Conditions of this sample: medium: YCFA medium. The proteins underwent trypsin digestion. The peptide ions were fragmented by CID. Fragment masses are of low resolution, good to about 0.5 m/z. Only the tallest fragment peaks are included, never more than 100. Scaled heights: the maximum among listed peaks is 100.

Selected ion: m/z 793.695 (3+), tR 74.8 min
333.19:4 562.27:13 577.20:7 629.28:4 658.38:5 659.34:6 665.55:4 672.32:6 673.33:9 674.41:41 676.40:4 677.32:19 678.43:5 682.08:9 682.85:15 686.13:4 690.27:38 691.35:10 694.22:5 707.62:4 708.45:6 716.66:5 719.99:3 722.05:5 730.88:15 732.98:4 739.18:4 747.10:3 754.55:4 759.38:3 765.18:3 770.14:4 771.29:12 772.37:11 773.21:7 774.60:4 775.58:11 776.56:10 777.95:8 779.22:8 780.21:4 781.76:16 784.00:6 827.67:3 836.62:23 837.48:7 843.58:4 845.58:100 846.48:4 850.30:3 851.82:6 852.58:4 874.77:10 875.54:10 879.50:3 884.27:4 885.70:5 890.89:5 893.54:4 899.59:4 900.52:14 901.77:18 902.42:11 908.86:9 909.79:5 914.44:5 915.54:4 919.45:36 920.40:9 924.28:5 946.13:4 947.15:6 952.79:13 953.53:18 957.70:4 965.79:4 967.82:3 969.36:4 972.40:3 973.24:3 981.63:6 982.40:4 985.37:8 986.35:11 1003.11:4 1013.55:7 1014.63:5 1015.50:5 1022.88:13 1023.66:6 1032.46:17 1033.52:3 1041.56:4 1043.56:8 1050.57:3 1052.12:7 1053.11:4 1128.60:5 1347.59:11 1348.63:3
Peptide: FEDGQLPDLM[+15.9949]NAIEIDNN[+0.9840]GTR (prob. 85%); alternatively FEDGQLPDLM[+15.9949]NAIEIDN[+0.9840]NGTR (prob. 15%)
Positional isomers that this scan does not fully resolve.
Modified residues: oxidation on M10 and deamidation on N18
Theoretical neutral mass: 2378.0696 Da
Intensity explained: 46%
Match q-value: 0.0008
Protein match: ATP synthase subunit beta (atpD, A0A1M6BYC6)
Protein's organism: Butyrivibrio fibrisolvens
Precursor neutral mass: 2378.063 Da
Order taken from the database: F1-E2, D3-Q5, P7-L9, M10-A12, E14-I15, N17-N18, G19-R21
Fragment annotation (best match):
y3	333.19
y5	562.27
y6	677.32
y8	919.45
y9	1032.46
y12++	682.85
y15++	845.58
y16++	901.77
y19++	1052.12
b5	577.20
b6	690.27
b12	1347.59
b12++	674.41
y15-H2O++	836.62
b6-H2O	672.32
b6-NH3	673.33
b16-H2O++	900.52
y6 M+1	678.43
b6 M+1	691.35
y8 M+1	920.40
y9 M+1	1033.52
b12 M+1	1348.63